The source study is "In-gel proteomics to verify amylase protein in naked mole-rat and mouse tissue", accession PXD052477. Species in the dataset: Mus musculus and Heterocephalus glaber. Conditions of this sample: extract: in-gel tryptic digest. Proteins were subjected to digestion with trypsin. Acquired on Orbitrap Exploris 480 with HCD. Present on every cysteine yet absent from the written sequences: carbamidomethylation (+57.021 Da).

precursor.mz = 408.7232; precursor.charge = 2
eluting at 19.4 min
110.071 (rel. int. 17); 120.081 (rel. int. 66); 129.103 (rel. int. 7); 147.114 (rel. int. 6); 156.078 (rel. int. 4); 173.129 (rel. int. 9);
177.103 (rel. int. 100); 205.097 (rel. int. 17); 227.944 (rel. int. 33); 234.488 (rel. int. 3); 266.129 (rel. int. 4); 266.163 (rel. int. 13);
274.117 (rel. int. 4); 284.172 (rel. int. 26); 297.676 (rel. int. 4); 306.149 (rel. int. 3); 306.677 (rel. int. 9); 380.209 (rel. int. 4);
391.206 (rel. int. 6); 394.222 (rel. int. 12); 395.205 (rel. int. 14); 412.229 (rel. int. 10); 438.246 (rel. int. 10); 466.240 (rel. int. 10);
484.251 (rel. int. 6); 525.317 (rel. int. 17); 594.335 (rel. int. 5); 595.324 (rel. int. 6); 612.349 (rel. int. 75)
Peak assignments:
| m/z | ion |
|---|---|
| 147.11 | y1 |
| 284.17 | y2 |
| 412.23 | y3 |
| 525.32 | y4 |
| 612.35 | y5 |
| 306.68 | y5²⁺ |
| 380.21 | y6²⁺ |
| 205.10 | b2 |
| 129.10 | y1-H2O |
| 266.16 | y2-H2O |
| 394.22 | y3-H2O |
| 395.21 | y3-NH3 |
| 594.34 | y5-H2O |
| 595.32 | y5-NH3 |
| 297.68 | y5-H2O²⁺ |
| 274.12 | b3-H2O |
| 177.10 | a2 |
| 466.24 | internal SLQH |
| 110.07 | imm. H |
| 120.08 | imm. F |
Match: GFSLQHK
Match probability: 0.99
Runners-up: none
Modified residues: none; Chemical formula: C37H57N11O10; Calculated mass: 815.4290 Da; Share of listed intensity explained: 85%; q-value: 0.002; Observed mass: 815.432 Da